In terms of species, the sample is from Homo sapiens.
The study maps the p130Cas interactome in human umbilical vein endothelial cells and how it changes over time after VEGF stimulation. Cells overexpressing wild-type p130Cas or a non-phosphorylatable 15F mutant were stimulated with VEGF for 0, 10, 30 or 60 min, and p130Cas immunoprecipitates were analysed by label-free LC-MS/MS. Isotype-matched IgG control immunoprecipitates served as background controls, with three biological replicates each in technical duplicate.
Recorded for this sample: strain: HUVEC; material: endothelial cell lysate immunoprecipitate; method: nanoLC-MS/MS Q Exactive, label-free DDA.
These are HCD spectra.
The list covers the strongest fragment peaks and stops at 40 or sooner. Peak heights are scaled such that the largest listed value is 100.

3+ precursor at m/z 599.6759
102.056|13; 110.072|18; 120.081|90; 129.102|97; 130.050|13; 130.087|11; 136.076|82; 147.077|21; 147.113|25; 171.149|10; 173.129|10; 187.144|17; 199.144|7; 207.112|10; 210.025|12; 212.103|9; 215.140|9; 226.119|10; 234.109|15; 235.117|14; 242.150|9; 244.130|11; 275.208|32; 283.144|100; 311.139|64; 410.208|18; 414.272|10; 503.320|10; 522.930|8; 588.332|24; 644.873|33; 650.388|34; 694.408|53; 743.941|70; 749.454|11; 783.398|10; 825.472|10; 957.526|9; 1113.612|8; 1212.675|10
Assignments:
y1 +K: 147.113
y2 +K: 275.208
y11^2: 588.332
y12^2 +L: 644.873
y13^2 +V: 694.408
y14^2 +V: 743.941
y15^2 +Y: 825.472
b2 +FY: 311.139
b3 +V: 410.208
y1-H2O: 129.102
y1-NH3: 130.087
a2: 283.144
internal VV-CO: 171.149
internal VV: 199.144
internal DK: 244.130
immonium F: 120.081
immonium Y: 136.076
Call: FYVVLGRPGFSIADKK 90%
PTMs: none
Calculated mass: 1795.9985 Da
Matched intensity: 72%
Bonds covered: 7 of 15
Taxon: Homo sapiens